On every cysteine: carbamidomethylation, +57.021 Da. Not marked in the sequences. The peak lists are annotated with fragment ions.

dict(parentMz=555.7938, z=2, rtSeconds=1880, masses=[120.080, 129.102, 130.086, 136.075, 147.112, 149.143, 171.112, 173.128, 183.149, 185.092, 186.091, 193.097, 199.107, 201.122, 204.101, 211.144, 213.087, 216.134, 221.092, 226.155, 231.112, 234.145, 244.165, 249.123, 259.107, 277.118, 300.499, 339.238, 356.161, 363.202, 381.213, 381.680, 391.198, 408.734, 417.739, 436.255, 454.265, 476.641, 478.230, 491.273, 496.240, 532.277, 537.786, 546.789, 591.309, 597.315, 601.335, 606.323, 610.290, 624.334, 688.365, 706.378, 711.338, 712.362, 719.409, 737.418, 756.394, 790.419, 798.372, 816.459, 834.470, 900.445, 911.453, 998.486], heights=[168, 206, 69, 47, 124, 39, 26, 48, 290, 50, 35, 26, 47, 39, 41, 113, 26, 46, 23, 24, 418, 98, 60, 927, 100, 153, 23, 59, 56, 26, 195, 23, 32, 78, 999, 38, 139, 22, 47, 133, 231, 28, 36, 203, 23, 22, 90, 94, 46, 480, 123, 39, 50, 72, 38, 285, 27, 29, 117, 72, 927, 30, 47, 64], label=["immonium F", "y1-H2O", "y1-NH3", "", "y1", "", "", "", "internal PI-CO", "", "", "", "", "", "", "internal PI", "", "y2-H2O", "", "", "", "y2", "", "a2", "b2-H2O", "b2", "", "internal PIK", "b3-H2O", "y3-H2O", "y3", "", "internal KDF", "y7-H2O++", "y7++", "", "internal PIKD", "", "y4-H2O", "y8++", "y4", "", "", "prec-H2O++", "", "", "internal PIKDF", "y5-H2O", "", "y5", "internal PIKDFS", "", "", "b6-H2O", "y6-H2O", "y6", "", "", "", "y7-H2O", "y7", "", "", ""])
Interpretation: EFPIKDFSK
Match probability: 99%
Could also be: none found
Calculated monoisotopic mass: 1109.5757 Da
Matched intensity: 81%
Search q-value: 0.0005
From protein: Hypothetical lipoprotein (Fjoh_2474, A5FH13)
Taxon: Flavobacterium johnsoniae
Residues whose order the peaks leave open: none
Looks chimeric with: ISISTSGGSFR, 2+, precursor 556.29. Ions: b2 201.122, y6 610.290, y7 711.338, y8 798.372, y9 911.453, y10 998.486

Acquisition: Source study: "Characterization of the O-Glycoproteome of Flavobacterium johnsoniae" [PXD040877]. The sample was taken from Flavobacterium johnsoniae UW101. Conditions of this sample: strain: UW101; extract: SDS-PAGE gel bands, trypsin digest. Digestion protease: trypsin. Mass spectrometer used: Orbitrap Fusion Lumos.